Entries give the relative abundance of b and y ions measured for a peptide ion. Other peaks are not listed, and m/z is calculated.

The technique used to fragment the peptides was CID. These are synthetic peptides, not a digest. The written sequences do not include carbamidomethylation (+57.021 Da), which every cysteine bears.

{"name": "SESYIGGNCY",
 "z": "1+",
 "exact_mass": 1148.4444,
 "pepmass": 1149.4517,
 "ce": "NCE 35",
 "msms": [[342.11, 110, "y2"], [456.15, 80, "y3"], [467.18, 30, "b4"], [513.18, 70, "y4"], [570.20, 1000, "y5"], [580.26, 120, "b5"], [637.28, 50, "b6"], [683.28, 950, "y6"], [694.30, 90, "b7"], [808.35, 300, "b8"], [846.35, 410, "y7"], [933.38, 910, "y8"], [968.38, 770, "b9"]]}

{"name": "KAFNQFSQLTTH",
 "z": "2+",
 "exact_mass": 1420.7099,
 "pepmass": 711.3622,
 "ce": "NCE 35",
 "msms": [[257.12, 230, "y2"], [347.21, 80, "b3"], [358.17, 280, "y3"], [412.21, 20, "b7^2"], [417.21, 10, "y7^2"], [461.25, 90, "b4"], [471.26, 210, "y4"], [476.24, 20, "b8^2"], [532.78, 30, "b9^2"], [538.26, 50, "y9^2"], [583.30, 70, "b10^2"], [589.31, 100, "b5"], [599.31, 90, "y5"], [611.80, 60, "y10^2"], [633.83, 30, "b11^2"], [647.31, 60, "y11^2"], [686.35, 580, "y6"], [736.38, 210, "b6"], [823.41, 140, "b7"], [833.42, 640, "y7"], [951.47, 280, "b8"], [961.47, 170, "y8"], [1064.55, 600, "b9"], [1075.52, 340, "y9"], [1165.60, 640, "b10"], [1222.59, 390, "y10"], [1266.65, 1000, "b11"], [1293.62, 370, "y11"]]}

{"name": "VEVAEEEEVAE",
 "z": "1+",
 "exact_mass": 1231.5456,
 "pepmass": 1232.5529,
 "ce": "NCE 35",
 "msms": [[528.27, 20, "b5"], [657.31, 50, "b6"], [786.35, 160, "b7"], [915.39, 460, "b8"], [1004.44, 10, "y9"], [1014.46, 1000, "b9"], [1085.50, 630, "b10"]]}